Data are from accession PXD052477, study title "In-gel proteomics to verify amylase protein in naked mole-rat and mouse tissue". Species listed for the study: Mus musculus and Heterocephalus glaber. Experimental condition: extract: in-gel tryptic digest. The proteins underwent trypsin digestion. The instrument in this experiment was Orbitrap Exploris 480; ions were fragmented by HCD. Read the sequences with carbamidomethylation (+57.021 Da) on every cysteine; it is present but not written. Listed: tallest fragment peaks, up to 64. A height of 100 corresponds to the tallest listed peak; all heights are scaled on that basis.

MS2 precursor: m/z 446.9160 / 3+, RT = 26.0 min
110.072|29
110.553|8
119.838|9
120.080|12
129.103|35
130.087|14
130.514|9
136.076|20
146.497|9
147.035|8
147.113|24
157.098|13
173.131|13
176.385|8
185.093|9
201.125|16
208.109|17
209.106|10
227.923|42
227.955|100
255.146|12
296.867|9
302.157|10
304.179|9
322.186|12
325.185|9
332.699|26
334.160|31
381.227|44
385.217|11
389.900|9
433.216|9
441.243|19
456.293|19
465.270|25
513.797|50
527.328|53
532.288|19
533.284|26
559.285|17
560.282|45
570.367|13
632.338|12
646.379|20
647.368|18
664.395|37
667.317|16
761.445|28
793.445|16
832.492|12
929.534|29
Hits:
* QPSPPAPHAALPR [99%]
Modified residues: none; Chemical formula: C60H95N19O16; Theoretical neutral mass: 1337.7204 Da; Precursor mass error: +4.3 ppm; Observed mass: 1337.726 Da; Stretches of unproven order: Q1-S3, A10-R13
Labelled peaks:
mz,ion
527.33,y5
513.80,y10^2+
560.28,b6-H2O
381.23,y7^2+
664.40,y6
929.53,y9
110.07,imm(H)
761.45,y7
332.70,y6^2+
465.27,y9^2+
441.24,p-NH3^3+
456.29,y4
647.37,y6-NH3
208.11,b2-H2O
157.10,PS-CO internal
255.15,y2-NH3
832.49,y8
209.11,HA internal
185.09,PS internal
433.22,b9-H2O^2+